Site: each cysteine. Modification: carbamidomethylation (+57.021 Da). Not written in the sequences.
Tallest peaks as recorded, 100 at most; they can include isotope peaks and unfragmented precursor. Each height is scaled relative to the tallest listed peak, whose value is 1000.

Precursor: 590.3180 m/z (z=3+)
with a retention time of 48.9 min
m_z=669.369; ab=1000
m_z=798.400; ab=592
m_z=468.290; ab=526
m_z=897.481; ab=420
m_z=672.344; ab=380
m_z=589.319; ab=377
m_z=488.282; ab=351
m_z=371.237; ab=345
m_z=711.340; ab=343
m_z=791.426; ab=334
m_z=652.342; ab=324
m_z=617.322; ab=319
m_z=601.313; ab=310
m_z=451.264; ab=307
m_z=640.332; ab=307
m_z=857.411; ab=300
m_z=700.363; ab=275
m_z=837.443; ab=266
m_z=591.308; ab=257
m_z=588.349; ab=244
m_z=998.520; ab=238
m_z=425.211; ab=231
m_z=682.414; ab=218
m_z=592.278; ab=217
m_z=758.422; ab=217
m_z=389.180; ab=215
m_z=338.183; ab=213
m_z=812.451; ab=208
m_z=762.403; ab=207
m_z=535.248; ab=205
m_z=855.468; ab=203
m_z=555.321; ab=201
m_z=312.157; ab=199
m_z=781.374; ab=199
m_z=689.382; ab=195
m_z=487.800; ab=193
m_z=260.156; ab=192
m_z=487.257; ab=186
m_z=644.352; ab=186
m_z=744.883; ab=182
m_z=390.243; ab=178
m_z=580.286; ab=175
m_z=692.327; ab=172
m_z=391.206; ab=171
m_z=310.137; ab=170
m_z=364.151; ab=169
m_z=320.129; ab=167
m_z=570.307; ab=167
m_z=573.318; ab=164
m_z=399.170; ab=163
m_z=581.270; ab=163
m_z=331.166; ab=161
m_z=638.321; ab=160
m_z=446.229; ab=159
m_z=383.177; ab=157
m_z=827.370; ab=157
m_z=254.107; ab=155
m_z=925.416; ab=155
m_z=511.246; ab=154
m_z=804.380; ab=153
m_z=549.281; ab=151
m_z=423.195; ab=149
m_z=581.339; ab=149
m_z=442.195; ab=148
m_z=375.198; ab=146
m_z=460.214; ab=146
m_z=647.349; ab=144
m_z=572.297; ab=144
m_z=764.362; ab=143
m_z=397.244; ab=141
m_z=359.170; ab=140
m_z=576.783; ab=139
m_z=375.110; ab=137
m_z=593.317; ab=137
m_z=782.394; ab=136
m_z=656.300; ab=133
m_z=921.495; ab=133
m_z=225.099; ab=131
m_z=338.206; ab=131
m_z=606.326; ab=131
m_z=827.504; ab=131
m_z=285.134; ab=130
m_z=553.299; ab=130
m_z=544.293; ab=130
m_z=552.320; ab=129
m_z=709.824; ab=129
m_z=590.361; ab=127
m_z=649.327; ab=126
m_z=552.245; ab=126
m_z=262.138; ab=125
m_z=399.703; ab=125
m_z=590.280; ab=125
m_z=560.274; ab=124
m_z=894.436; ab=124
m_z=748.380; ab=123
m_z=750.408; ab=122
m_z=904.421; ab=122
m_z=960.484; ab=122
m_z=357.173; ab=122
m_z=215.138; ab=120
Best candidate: QSLIESITVENSPPVR
Assignment confidence: fairly high, 90%
Alternatives: -
Chemical formula: C76H129N21O27 | Calculated monoisotopic mass: 1767.9367 Da | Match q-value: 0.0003 | Residues the ladder does not order: Q1-I7, P14-R16
Labelled peaks: b3-NH3 at 312.157, y3 at 371.237, y7^2 at 399.703, y4-NH3 at 451.264, y4 at 468.290, b5-H2O at 553.299, y5 at 555.321, b6-H2O at 640.332, y6-NH3 at 652.342, y6 at 669.369, y7-NH3 at 781.374, y7 at 798.400, y8 at 897.481, y9 at 998.520

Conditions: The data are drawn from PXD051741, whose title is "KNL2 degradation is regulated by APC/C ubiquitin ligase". Taxonomy: Arabidopsis thaliana. The sample: extract: IgG bead affinity purification, in-gel tryptic digest. Peptides were produced with trypsin as the protease. Instrument | maXis.